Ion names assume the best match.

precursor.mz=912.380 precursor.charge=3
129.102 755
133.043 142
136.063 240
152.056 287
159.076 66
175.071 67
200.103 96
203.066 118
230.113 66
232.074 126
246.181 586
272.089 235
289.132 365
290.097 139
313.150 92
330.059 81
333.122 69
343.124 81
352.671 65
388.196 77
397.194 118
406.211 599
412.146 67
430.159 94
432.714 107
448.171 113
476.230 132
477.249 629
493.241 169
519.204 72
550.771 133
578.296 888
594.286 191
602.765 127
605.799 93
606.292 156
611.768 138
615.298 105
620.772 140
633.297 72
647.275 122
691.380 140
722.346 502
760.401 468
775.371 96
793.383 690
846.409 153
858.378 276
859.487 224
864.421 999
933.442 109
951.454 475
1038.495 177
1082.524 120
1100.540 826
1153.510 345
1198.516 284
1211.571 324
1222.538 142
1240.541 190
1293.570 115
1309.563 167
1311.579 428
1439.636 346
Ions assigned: 133.043 -> C(cam) immonium; 159.076 -> internal AS; 175.071 -> internal SS; 200.103 -> internal QA; 203.066 -> internal SD; 230.113 -> internal TQ; 232.074 -> internal AC(+57.02); 246.181 -> y2; 272.089 -> internal SSD-H2O; 289.132 -> b6-NH3++; 290.097 -> internal SSD; 313.150 -> b4-NH3; 333.122 -> internal TAC(+57.02); 352.671 -> b7-H2O++; 397.194 -> b8++; 406.211 -> y3; 432.714 -> b9++; 476.230 -> b10++; 477.249 -> y4; 493.241 -> b5; 578.296 -> y5; 594.286 -> b6; 611.768 -> b13-H2O++; 620.772 -> b13++; 691.380 -> y6; 722.346 -> b7; 760.401 -> y7-H3PO4; 775.371 -> b8-H2O; 793.383 -> b8; 846.409 -> b9-H2O; 858.378 -> y7; 864.421 -> b9; 933.442 -> b10-H2O; 951.454 -> b10; 1153.510 -> b12; 1198.516 -> y11-H3PO4; 1222.538 -> b13-H2O; 1240.541 -> b13; 1293.570 -> b14-H2O; 1311.579 -> b14; 1439.636 -> b15
Putative peptide: KGGSYTQAASSDSAQGS(+79.97)DVS(+79.97)LTAC(+57.02)KV
ID confidence: 99%
Elemental formula: C104H173N31O49P2S
Theoretical neutral mass: 2734.1194 Da
Intensity explained: 71%
Backbone bonds with an ion: 16 of 25
Protein: HLA class I histocompatibility antigen, A alpha chain (HLA-A, P04439)
Residues: 340-365
Taxon: Homo sapiens
Observed mass: 2734.118 Da
Stretches of unproven order: K1-Y5, S11-D12, G16-V19, K25-V26

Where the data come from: The sample originates from Homo sapiens. Digestion was done with trypsin. The peptides were measured on Q Exactive Plus.